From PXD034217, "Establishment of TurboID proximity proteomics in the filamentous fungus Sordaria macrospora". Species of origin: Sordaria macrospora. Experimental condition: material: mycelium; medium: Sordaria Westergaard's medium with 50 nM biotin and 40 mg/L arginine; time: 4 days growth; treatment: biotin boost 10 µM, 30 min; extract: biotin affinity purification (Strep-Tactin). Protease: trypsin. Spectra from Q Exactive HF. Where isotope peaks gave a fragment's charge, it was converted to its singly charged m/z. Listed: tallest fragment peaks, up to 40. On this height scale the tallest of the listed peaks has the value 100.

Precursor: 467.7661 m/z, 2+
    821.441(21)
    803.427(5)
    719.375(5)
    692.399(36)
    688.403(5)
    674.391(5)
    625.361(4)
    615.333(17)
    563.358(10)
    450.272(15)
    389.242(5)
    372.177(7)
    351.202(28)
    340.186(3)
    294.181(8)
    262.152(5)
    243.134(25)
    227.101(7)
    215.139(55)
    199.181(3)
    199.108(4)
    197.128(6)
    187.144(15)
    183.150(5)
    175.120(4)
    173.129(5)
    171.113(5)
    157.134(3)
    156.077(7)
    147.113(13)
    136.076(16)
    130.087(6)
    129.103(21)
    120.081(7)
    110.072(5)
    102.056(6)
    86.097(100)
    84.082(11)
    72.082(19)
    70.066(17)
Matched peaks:
y1: 147.113
y2: 294.181
y3: 351.202
y4: 450.272
y5: 563.358
y6: 692.399
y7: 821.441
b2: 243.134
b3: 372.177
y1-H2O: 129.103
y1-NH3: 130.087
y6-H2O: 674.391
y7-H2O: 803.427
a2: 215.139
imm. V: 72.082
imm. K-NH3: 84.082
imm. L/I: 86.097
imm. E: 102.056
imm. F: 120.081
Sequence: LEELVGFK
Conf.: very high
Alternative assignments: none close
PTMs: none
Formula: C44H71N9O13
Theoretical neutral mass: 933.5171 Da
Mass error: +0.5 ppm
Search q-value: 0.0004
Source protein: NAD-dependent epimerase/dehydratase domain-containing protein (SMACR_05176, A0A8S8ZSL4)
Residues: 343-350
Observed mass: 933.518 Da
Order not fixed by the main ion series: none